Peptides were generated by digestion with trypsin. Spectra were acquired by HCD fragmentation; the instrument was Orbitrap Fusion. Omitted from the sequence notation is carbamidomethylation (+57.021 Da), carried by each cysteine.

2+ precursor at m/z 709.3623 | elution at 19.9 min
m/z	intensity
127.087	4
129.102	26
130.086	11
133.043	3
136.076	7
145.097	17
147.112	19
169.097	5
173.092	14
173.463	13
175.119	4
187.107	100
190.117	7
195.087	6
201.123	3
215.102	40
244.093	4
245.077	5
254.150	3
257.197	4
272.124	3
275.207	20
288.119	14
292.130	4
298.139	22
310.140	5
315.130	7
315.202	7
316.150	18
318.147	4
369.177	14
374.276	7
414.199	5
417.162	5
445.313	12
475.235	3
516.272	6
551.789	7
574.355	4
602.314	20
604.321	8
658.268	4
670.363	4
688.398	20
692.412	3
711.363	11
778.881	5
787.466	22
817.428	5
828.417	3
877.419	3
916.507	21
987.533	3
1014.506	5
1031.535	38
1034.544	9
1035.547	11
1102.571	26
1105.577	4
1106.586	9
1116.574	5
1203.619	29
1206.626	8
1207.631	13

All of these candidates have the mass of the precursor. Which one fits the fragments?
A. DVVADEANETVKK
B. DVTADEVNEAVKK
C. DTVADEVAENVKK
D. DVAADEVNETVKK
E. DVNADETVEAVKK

B, i.e. DVTADEVNEAVKK. Count of matched b and y ions: 6 for A, 16 for B, 11 for C, 6 for D and 8 for E.

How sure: 99%
Marked peaks: 129.102: y1-H2O+; 130.086: y1-NH3+; 145.097: int TA-CO; 147.112: y1+; 173.092: int TA; 187.107: a2+; 201.123: int VT; 215.102: b2+; 244.093: int NE; 245.077: int DE; 257.197: y2-H2O+; 275.207: y2+; 288.119: int TAD; 298.139: b3-H2O+; 315.130: int NEA; 316.150: b3+; 369.177: b4-H2O+; 374.276: y3+; 414.199: int VNEA; 417.162: int TADE; 445.313: y4+; 516.272: y9++; 551.789: y10++; 574.355: y5+; 602.314: y11++; 688.398: y6+; 787.466: y7+; 916.507: y8+; 1014.506: y9-NH3+; 1031.535: y9+; 1102.571: y10+; 1203.619: y11+